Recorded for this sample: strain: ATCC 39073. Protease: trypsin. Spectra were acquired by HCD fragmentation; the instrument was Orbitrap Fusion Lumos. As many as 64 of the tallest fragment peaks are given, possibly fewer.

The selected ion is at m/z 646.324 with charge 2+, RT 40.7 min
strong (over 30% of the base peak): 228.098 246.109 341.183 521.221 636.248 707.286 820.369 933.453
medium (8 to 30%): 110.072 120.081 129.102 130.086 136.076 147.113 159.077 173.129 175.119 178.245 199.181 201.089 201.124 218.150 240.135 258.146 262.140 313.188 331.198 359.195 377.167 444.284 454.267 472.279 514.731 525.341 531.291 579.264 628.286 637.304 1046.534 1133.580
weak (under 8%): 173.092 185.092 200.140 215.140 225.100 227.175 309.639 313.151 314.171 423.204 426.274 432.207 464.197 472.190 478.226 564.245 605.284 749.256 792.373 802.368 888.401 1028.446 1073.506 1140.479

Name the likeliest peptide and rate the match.
TGSILLADGSDDK (99%)

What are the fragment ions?
y1-18	129.102
y1-17	130.086
y1	147.113
b2	159.077
internal-SI-28	173.129
internal-IL-28	199.181
internal-SI	201.124
internal-IL	227.175
b3-18	228.098
internal-GSI-18	240.135
b3	246.109
internal-GSI	258.146
y2	262.140
a4	331.198
b4-18	341.183
b4	359.195
y3	377.167
a5	444.284
b5-18	454.267
y4	464.197
b5	472.279
y5	521.221
y6	636.248
y7	707.286
y8	820.369
y9	933.453
y10	1046.534
y11	1133.580

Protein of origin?
Copper amine oxidase-like protein (Moth_1228, Q2RJ47), residues 447 to 459; it is shared, with other genes numbering 2.